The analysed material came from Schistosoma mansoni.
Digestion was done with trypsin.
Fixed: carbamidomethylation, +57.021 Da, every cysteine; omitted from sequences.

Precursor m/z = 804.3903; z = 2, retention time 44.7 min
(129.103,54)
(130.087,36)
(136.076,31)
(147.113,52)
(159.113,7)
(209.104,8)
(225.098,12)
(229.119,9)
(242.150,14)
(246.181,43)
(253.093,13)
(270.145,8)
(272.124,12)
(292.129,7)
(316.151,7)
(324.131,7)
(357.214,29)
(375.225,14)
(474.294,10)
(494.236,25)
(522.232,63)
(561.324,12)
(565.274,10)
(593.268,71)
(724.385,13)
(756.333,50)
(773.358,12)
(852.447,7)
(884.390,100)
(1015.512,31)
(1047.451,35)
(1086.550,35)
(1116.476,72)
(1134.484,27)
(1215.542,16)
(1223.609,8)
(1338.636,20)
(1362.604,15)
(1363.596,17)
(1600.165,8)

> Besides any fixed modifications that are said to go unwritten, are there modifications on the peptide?
Yes; acetylation on the N-terminus.

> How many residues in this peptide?
Length: 14 residues.

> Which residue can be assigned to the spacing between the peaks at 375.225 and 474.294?
The residue mass of valine (V) is 99.068, which matches the gap of 99.069.

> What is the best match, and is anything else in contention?
- [Acetyl]-AGVDHAYQYSVEVK - firm

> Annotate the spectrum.
b8 at 884.390, b10-H2O at 1116.476, b6 at 593.268, b5 at 522.232, y1-H2O at 129.103, y1 at 147.113, b7 at 756.333, y2 at 246.181, y1-NH3 at 130.087, y9 at 1086.550, b9 at 1047.451, Imm-Y at 136.076, y8 at 1015.512, y3-H2O at 357.214, b10 at 1134.484, a5 at 494.236, y11 at 1338.636, b12 13C at 1363.596, b11-H2O at 1215.542, b12 at 1362.604, a3 at 242.150, y3 at 375.225, y6 at 724.385, DH internal at 253.093, GVD internal at 272.124, y5 at 561.324, DH-CO internal at 225.098, y4 at 474.294, a6 at 565.274, VE internal at 229.119, HA internal at 209.104, y10 at 1223.609, b3 at 270.145, SVE internal at 316.151, DHA internal at 324.131, YQ internal at 292.129, y7 at 852.447

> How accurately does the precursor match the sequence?
m/z (calc) = 804.3886; error = +2.1 ppm.